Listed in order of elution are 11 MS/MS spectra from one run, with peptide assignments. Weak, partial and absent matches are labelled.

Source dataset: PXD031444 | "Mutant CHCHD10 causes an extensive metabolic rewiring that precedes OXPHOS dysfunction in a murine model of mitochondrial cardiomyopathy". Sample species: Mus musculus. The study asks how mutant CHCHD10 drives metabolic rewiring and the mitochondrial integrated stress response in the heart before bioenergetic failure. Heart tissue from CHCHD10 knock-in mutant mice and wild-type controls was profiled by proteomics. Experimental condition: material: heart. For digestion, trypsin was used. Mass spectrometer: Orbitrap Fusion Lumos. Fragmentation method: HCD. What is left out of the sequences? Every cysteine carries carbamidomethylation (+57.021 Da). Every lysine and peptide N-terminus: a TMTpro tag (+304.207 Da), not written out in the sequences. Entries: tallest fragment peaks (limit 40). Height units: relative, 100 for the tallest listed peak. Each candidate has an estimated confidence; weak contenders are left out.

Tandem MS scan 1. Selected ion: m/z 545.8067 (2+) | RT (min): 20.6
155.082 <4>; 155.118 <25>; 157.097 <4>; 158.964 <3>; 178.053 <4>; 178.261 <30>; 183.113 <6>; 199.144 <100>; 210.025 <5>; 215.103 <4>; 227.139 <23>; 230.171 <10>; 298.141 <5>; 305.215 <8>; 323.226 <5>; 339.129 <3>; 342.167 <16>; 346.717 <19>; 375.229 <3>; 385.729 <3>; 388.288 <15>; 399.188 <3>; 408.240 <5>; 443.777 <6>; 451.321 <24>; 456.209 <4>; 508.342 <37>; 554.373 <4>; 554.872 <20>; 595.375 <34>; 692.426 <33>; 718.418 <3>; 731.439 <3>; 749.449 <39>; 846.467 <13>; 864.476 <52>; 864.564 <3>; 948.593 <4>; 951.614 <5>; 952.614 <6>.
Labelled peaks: none
Rank 1: no reliable match

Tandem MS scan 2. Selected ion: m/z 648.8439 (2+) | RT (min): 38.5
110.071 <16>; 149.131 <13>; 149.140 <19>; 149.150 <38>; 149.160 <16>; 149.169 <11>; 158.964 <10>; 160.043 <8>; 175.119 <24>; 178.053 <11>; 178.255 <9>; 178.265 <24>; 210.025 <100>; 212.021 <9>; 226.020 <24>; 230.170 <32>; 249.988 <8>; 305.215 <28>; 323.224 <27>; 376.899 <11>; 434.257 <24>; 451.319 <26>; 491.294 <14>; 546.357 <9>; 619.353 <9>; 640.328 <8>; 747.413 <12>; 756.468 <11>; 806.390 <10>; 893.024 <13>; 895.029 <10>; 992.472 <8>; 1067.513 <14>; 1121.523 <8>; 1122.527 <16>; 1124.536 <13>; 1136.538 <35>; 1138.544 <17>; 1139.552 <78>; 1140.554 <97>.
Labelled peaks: y1 = 175.119, tag ion = 305.215, b1 = 491.294, b2 = 619.353, p-NH3++ = 640.328, b3 = 747.413, y6 = 806.390
Rank 1: WQQFNNR
Probability correct: 25%

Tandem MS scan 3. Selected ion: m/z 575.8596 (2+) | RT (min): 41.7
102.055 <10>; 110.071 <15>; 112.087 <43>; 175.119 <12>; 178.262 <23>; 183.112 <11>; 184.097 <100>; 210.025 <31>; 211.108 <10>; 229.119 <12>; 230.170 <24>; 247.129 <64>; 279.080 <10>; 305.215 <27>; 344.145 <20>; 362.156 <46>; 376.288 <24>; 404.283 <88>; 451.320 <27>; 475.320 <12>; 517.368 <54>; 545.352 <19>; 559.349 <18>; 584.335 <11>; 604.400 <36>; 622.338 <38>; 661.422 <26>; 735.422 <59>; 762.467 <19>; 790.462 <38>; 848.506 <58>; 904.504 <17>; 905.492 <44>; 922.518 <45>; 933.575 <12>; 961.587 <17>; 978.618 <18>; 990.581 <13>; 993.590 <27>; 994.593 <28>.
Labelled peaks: none
Rank 1: unassigned

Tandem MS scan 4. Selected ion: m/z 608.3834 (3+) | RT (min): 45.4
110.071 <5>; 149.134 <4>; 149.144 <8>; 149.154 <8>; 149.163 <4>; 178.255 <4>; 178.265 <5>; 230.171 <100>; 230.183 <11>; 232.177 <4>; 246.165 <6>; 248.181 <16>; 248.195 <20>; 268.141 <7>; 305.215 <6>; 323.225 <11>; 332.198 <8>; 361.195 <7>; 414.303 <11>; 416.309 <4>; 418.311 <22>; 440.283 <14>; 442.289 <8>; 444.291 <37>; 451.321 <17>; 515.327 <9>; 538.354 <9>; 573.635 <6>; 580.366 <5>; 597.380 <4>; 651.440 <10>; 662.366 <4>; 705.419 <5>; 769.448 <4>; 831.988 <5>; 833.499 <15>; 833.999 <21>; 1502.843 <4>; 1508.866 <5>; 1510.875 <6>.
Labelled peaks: none
Rank 1: none found

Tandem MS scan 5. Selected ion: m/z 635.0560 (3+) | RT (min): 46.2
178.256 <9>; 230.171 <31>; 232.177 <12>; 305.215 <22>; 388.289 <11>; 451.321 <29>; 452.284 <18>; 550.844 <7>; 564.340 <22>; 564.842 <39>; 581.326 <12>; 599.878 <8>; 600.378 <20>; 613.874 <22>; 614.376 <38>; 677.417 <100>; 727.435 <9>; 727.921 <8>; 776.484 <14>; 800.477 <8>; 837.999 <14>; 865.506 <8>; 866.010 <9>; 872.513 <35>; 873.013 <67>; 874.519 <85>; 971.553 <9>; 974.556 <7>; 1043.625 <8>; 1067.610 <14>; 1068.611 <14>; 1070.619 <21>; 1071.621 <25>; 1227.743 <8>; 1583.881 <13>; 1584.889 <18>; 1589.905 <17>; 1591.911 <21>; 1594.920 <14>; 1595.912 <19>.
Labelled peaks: none
Rank 1: no peptide assigned

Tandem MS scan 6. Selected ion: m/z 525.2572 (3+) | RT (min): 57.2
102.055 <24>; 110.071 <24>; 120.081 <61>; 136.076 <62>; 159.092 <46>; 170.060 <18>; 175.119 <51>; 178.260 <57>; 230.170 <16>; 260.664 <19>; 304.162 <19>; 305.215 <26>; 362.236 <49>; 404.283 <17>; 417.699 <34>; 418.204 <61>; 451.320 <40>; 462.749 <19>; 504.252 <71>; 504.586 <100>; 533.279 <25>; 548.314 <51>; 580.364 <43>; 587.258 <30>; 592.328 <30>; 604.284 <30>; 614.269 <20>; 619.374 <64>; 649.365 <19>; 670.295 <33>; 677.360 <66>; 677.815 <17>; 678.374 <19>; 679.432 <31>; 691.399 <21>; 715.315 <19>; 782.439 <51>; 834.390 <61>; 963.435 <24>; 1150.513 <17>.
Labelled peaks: none
Rank 1: not identified

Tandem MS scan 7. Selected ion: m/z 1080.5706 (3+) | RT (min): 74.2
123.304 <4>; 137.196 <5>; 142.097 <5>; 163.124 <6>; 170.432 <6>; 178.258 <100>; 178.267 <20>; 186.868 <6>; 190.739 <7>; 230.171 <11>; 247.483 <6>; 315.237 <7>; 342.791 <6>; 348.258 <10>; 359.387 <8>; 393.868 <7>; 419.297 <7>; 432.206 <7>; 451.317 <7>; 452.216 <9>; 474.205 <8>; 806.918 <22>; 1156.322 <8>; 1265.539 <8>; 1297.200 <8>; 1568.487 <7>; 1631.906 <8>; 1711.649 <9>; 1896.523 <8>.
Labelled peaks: none
Rank 1: not identified

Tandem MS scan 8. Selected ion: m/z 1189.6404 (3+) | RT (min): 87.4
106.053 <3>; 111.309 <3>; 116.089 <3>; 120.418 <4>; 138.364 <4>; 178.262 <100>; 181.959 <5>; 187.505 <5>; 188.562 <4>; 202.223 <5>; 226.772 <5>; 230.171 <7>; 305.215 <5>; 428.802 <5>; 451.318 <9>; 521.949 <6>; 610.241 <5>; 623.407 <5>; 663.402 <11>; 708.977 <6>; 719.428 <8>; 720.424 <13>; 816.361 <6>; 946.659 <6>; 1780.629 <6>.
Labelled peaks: none
Rank 1: unassigned

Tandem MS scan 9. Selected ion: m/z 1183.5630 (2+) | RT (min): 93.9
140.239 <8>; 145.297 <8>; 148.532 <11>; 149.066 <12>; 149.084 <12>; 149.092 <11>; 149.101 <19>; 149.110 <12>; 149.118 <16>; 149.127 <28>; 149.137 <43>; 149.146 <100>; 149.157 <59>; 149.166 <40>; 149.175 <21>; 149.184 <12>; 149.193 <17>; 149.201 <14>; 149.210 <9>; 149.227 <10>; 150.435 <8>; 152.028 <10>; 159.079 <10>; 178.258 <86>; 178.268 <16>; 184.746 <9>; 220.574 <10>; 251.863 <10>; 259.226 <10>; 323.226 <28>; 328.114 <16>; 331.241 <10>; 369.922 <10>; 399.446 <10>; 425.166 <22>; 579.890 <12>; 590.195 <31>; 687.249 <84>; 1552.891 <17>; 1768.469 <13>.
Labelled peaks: none
Rank 1: not identified

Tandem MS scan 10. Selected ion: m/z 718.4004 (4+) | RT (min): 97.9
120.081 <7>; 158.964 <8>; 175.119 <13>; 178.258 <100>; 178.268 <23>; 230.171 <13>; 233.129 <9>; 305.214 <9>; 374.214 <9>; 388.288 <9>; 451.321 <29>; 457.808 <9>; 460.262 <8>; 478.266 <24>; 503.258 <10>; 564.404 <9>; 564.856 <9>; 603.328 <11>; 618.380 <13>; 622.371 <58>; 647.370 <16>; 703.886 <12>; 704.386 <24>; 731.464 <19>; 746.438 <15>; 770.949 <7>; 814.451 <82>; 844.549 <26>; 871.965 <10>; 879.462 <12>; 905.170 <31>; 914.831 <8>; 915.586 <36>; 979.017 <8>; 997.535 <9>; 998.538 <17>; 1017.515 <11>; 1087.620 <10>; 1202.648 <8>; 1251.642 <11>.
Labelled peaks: none
Rank 1: no confident match

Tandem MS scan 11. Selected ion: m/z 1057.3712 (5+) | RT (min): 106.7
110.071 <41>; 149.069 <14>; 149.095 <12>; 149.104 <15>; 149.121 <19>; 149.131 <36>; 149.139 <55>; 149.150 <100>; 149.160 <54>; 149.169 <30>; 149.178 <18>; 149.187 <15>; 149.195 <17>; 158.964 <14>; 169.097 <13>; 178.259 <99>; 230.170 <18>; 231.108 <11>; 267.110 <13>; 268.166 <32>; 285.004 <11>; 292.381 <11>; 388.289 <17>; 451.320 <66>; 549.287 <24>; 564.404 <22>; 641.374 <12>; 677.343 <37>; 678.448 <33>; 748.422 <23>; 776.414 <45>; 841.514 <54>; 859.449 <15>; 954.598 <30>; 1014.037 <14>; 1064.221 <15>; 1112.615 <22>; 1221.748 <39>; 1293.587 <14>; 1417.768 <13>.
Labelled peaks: none
Rank 1: no peptide assigned